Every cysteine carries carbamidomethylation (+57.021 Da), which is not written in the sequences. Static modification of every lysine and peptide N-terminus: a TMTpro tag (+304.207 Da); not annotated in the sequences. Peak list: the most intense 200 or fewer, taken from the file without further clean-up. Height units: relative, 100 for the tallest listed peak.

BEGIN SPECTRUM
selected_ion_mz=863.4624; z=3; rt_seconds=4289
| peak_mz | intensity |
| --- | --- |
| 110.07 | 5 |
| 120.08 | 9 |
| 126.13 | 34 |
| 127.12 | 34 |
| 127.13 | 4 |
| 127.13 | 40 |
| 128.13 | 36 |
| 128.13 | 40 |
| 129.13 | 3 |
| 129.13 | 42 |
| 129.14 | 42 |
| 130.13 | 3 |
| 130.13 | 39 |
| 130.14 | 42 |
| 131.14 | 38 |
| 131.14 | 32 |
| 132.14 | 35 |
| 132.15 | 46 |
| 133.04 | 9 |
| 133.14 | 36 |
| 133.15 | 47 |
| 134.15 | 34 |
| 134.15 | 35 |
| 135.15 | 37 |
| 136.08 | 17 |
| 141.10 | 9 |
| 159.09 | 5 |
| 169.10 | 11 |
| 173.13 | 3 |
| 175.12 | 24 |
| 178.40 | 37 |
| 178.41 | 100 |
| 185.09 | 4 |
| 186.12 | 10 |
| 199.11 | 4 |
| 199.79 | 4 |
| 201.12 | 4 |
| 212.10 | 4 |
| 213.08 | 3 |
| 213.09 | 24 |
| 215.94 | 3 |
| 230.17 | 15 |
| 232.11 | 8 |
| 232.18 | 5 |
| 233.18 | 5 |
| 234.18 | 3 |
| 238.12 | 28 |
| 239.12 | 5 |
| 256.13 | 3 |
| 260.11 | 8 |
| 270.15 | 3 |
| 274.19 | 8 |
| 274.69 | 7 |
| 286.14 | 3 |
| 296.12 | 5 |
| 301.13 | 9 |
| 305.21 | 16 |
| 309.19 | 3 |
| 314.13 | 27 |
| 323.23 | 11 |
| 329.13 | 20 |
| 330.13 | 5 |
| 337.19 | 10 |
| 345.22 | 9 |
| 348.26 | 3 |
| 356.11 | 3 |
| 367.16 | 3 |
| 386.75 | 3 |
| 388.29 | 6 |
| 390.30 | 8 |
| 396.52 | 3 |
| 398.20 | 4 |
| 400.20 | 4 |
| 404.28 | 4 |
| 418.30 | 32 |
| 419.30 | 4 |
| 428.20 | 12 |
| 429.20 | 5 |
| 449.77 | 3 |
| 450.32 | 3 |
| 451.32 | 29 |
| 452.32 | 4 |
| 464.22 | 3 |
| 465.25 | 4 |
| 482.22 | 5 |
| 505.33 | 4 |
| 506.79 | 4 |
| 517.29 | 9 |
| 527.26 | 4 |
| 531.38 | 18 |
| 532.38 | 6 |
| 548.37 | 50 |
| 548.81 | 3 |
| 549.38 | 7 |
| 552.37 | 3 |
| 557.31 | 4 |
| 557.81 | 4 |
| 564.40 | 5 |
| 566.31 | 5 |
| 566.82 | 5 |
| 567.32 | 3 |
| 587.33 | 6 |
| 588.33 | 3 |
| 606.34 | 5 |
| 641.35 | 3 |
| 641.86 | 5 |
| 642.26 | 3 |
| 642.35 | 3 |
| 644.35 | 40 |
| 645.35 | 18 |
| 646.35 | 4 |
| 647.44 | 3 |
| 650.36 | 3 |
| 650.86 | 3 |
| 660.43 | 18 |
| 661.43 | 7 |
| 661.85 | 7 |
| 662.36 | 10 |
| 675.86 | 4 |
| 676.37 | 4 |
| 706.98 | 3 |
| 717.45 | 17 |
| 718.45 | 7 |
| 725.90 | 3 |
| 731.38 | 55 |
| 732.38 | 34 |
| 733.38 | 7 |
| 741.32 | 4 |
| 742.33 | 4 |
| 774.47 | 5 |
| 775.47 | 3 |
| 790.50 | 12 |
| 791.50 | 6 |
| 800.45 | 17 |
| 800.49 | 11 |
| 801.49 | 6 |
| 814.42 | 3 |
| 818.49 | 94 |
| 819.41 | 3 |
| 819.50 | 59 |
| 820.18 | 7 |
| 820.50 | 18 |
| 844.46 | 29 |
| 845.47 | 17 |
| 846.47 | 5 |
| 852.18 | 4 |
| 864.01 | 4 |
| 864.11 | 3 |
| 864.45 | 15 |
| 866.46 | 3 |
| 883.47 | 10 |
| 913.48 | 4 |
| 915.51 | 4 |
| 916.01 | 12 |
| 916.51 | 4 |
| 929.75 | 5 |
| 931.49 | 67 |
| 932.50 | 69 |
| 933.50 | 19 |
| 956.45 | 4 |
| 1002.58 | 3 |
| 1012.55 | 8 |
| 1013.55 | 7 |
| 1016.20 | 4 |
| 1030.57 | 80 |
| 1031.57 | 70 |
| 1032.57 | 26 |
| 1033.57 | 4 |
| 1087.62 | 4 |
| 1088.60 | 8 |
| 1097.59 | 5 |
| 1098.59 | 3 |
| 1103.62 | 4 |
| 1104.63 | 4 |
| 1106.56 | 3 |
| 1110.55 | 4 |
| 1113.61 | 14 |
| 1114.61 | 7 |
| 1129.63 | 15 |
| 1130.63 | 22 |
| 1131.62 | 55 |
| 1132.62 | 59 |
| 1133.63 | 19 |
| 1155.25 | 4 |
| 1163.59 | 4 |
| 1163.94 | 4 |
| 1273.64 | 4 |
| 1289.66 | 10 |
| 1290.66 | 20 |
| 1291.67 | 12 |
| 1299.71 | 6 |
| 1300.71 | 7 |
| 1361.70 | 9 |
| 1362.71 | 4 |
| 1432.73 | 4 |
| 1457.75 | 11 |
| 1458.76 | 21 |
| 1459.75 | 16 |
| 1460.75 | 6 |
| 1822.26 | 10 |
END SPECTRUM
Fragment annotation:
| m/z | ion |
|---|---|
| 126.13 | reporter ion |
| 127.12 | reporter ion |
| 127.13 | reporter ion |
| 127.13 | reporter ion |
| 128.13 | reporter ion |
| 128.13 | reporter ion |
| 129.13 | reporter ion |
| 129.13 | reporter ion |
| 129.14 | reporter ion |
| 130.13 | reporter ion |
| 130.13 | reporter ion |
| 130.14 | reporter ion |
| 131.14 | reporter ion |
| 131.14 | reporter ion |
| 132.14 | reporter ion |
| 132.15 | reporter ion |
| 133.04 | C(cam) immonium |
| 133.14 | reporter ion |
| 133.15 | reporter ion |
| 134.15 | reporter ion |
| 134.15 | reporter ion |
| 135.15 | reporter ion |
| 141.10 | PA-CO internal |
| 169.10 | PA internal |
| 173.13 | SL-CO internal |
| 175.12 | y1 |
| 185.09 | PD-CO internal |
| 199.11 | TP internal |
| 201.12 | SL internal |
| 213.09 | PD internal |
| 232.11 | CV-CO internal |
| 238.12 | GTP-H2O internal |
| 239.12 | GTP-H2O internal isotope |
| 256.13 | GTP internal |
| 260.11 | CV internal |
| 270.15 | TPA internal |
| 274.19 | y2 |
| 296.12 | TPD-H2O internal |
| 305.21 | tag ion |
| 314.13 | TPD internal |
| 329.13 | PAC internal |
| 330.13 | PAC internal isotope |
| 345.22 | y3 |
| 390.30 | a1 |
| 418.30 | b1 |
| 419.30 | b1 isotope |
| 428.20 | PACV internal |
| 429.20 | PACV internal isotope |
| 482.22 | PDTPA internal |
| 506.79 | y10-H2O++ |
| 527.26 | PACVV internal |
| 531.38 | b2 |
| 532.38 | b2 isotope |
| 587.33 | y5 |
| 588.33 | y5 isotope |
| 642.26 | PDTPAC internal |
| 644.35 | y6 |
| 645.35 | y6 isotope |
| 646.35 | y6 2nd isotope |
| 660.43 | b3 |
| 661.43 | b3 isotope |
| 717.45 | b4 |
| 718.45 | b4 isotope |
| 731.38 | y7 |
| 732.38 | y7 isotope |
| 733.38 | y7 2nd isotope |
| 790.50 | a5 |
| 791.50 | a5 isotope |
| 800.49 | b5-H2O |
| 801.49 | b5-H2O isotope |
| 818.49 | b5 |
| 819.50 | b5 isotope |
| 820.50 | b5 2nd isotope |
| 844.46 | y8 |
| 845.47 | y8 isotope |
| 846.47 | y8 2nd isotope |
| 913.48 | y9-H2O |
| 931.49 | y9 |
| 932.50 | y9 isotope |
| 933.50 | y9 2nd isotope |
| 1002.58 | a7 |
| 1030.57 | b7 |
| 1031.57 | b7 isotope |
| 1032.57 | b7 2nd isotope |
| 1033.57 | b7 3rd isotope |
| 1103.62 | a8 |
| 1104.63 | a8 isotope |
| 1113.61 | b8-H2O |
| 1114.61 | b8-H2O isotope |
| 1129.63 | y11 |
| 1131.62 | b8 |
| 1132.62 | b8 isotope |
| 1133.63 | b8 2nd isotope |
| 1289.66 | y12 |
| 1299.71 | b10 |
| 1300.71 | b10 isotope |
| 1457.75 | y14 |
Possible peptides: {"LLEGTPDTPACVVSLSGNQAVR": "confident, 99%"}
Mods: only the fixed ones; Chemical formula: C104[13C]7H187N29[15N]2O37S; Monoisotopic mass: 2587.3600 Da; Intensity explained: 72%; Backbone bonds with an ion: 17 of 21; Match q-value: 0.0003; From protein: ATP-dependent 6-phosphofructokinase, muscle type (PFKM, P08237); Residues: 324-345; Species: Homo sapiens; Precursor neutral mass: 2587.365 Da; Peptide ends: one end was not made by the enzyme

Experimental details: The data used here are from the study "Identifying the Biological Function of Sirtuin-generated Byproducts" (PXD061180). Taxon: Homo sapiens. Experimental condition: strain: HCT116; material: cell lysate; extract: soluble fraction after 48-58 °C heat gradient; multiplexed treatments: water control, O-acetyl-ADP-ribose, ADP-ribose, nicotinamide, NAD, AMP (1 mM each). Proteins were subjected to digestion with trypsin. Spectra were recorded on Orbitrap Fusion Lumos using HCD fragmentation.